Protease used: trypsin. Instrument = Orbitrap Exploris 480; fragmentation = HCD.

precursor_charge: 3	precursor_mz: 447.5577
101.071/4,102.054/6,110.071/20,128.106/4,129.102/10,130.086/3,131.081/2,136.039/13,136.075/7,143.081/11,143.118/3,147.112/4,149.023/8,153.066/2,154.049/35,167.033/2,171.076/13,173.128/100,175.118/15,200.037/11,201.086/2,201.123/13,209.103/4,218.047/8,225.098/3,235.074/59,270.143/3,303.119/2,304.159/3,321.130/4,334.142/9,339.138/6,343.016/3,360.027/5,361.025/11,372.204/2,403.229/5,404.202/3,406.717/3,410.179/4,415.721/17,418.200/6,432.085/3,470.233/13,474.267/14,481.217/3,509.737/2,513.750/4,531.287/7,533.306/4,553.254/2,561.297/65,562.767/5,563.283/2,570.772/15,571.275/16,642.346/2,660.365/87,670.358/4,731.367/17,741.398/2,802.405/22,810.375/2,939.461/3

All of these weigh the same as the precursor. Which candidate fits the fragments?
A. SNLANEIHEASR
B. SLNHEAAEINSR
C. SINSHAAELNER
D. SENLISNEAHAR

Select C (SINSHAAELNER). Match counts for b and y ions: 2 for A, 4 for B, 12 for C and 1 for D.

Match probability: 99%
Peaks accounted for:
mz,ion
175.118,y1
304.159,y2
418.200,y3
531.287,y4
731.367,y6
802.405,y7
939.461,y8
470.233,y8(2+)
513.750,y9(2+)
570.772,y10(2+)
201.123,b2
810.375,b8
173.128,a2
321.130,NSH-H2O internal
339.138,NSH internal
410.179,NSHA internal
102.054,immonium E
110.071,immonium H
571.275,y10(2+) M+1
Looks chimeric with: SM[Oxidation]VSAVER, 2+, precursor 447.72. Ions: b2 235.074, b3 334.142, y3 403.229, y4 474.267, y5 561.297, y6 660.365